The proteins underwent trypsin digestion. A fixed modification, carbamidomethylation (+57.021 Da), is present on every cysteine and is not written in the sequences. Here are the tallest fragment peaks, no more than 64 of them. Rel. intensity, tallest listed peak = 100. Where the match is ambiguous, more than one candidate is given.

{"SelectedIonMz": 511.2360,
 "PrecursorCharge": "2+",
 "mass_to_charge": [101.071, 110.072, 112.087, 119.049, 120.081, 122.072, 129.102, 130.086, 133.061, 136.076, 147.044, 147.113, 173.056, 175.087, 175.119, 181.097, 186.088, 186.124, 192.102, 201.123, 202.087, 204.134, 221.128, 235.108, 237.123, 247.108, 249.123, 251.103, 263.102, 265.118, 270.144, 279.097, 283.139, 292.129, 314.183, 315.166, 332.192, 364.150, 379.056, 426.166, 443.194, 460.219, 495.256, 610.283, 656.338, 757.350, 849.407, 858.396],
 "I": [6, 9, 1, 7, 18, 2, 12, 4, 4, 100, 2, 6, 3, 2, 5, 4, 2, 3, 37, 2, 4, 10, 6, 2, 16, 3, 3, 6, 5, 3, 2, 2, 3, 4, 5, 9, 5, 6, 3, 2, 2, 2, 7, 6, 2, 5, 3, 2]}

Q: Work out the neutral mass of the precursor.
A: 1020.457 Da, which is the difference m/z − 1.00728 multiplied by 2.

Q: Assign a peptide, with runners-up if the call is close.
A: YTFDYQGK, 0.99

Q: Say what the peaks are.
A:
136.076 → immonium Y
120.081 → immonium F
237.123 → a2
129.102 → y1-H2O
204.134 → y2
315.166 → y3-NH3
495.256 → y4
364.150 → internal-TFD
101.071 → immonium Q
610.283 → y5
251.103 → internal-DY-CO
221.128 → internal-TF-CO
147.113 → y1
757.350 → y6
314.183 → y3-H2O
332.192 → y3
263.102 → internal-FD
292.129 → internal-YQ
130.086 → y1-NH3
247.108 → b2-H2O
265.118 → b2
186.124 → y2-H2O
249.123 → internal-TF
858.396 → y7
426.166 → internal-FDY
186.088 → internal-QG
279.097 → internal-DY
235.108 → internal-FD-CO

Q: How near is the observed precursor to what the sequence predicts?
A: The calculated m/z equals 511.2349; accordingly, the error equals +2.1 ppm.

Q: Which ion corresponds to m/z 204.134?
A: Ion y2 is the peak at m/z 204.134: the last 2 residues (GK), charge 1+.

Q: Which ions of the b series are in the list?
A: b2.

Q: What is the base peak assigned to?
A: At m/z 136.076 the ion is immonium Y, which denotes the immonium ion of tyrosine.